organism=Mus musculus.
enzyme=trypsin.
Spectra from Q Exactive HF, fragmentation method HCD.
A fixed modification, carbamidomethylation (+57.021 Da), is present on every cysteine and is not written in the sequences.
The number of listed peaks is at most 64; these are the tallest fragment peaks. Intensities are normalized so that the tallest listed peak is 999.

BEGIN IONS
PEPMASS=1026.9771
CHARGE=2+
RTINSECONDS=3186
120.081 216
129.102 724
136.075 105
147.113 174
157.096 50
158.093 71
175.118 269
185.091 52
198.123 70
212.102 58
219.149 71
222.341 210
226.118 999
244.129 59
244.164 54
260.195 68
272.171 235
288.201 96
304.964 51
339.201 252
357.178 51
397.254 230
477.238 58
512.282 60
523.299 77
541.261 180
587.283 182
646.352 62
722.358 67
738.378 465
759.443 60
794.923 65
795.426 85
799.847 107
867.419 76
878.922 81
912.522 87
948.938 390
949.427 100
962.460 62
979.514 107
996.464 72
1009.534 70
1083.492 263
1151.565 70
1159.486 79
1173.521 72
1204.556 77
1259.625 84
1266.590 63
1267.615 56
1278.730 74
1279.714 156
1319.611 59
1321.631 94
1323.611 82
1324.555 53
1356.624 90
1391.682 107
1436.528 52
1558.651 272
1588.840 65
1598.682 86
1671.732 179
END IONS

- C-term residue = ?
  Lysine, written K.

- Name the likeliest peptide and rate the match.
  GVPQLSDCLSEEPEDHIK (firm)

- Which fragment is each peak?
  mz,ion
129.102,a(2)
147.113,y(1)
157.096,b(2)
260.195,y(2)
339.201,int PQL
397.254,y(3)
512.282,y(4)
541.261,int PQLSD
738.378,y(6)
867.419,y(7)
948.938,y(16)++
996.464,y(8)
1083.492,y(9)
1356.624,y(11)
1558.651,y(13)
1671.732,y(14)

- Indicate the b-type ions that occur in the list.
  b2.

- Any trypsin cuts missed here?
  No.